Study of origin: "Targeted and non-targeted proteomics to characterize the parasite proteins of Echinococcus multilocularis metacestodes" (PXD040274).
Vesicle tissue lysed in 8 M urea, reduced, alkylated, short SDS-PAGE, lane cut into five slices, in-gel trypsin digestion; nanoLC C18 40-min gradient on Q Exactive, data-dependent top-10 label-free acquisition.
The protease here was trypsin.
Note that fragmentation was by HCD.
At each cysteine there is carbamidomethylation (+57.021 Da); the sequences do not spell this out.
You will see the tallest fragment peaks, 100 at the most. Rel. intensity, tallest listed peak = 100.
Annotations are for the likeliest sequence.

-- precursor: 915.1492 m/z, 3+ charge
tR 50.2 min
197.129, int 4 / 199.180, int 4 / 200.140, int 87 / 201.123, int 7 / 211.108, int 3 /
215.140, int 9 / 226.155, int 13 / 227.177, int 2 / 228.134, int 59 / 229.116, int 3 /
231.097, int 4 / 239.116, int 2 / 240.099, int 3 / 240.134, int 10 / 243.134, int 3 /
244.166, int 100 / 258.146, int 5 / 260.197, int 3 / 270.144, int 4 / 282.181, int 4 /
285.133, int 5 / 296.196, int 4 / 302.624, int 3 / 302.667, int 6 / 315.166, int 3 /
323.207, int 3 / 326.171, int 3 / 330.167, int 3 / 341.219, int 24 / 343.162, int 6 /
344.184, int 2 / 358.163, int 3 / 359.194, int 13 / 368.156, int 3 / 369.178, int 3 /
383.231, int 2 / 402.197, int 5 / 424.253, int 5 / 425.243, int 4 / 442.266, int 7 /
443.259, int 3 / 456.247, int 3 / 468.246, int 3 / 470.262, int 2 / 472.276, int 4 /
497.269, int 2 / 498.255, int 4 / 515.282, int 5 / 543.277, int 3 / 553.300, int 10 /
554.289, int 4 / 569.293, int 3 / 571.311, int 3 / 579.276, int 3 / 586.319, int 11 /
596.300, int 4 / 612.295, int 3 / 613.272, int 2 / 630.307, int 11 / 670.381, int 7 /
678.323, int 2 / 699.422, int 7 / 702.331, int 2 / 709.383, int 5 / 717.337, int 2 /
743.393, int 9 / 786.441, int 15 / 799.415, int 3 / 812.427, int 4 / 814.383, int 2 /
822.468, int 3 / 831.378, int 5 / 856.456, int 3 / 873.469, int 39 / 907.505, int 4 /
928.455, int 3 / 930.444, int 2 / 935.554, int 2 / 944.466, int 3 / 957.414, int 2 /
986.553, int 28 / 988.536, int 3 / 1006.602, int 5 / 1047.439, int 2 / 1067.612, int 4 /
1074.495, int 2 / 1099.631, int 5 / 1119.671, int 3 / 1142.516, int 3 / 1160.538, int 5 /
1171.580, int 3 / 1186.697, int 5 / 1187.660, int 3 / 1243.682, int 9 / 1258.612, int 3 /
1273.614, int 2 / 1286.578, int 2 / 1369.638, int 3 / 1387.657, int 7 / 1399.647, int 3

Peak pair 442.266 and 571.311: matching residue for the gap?
It works out to 129.045, which fits glutamate (E) (residue mass 129.043).

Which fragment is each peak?
244.166 y2 +PK; 359.194 y3 +D; 472.276 y4 +L; 586.319 y5 +N; 786.441 y7 +SL; 873.469 y8 +S; 986.553 y9 +L; 1099.631 y10 +L; 1243.682 y12 +GS; 228.134 b2 +NI; 341.219 b3 +L; 442.266 b4 +T; 571.311 b5 +E; 670.381 b6 +V; 799.415 b7 +E; 928.455 b8 +E; 1171.580 b10 +KD; 1258.612 b11 +S; 1387.657 b12 +E; 226.155 y2-18; 569.293 y5-17; 211.108 b2-17; 323.207 b3-18; 424.253 b4-18; 425.243 b4-17; 553.300 b5-18; 554.289 b5-17; 1369.638 b12-18; 814.383 b15-17^2; 200.140 a2; 197.129 LT-18 internal; 199.180 IL-28 internal; 201.123 SL internal; 215.140 LT internal; 227.177 IL internal; 231.097 TE internal; 240.134 EK-18 internal; 243.134 EL internal; 258.146 EK internal; 315.166 SLN internal; 326.171 LDP internal; 330.167 TEV internal; 343.162 NLD internal; 344.184 LTE internal; 358.163 EVE internal; 402.197 SSLN internal; 456.247 LNLD internal

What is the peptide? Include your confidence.
NILTEVEEKDSELGSLLSSLNLDPK
Match probability: 99%
Alternative assignments: -

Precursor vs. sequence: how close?
Calculated m/z 915.1464 implies an error of +3.0 ppm.

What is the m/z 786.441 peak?
At m/z 786.441: y7, corresponding to the last 7 residues (SLNLDPK), charge 1+.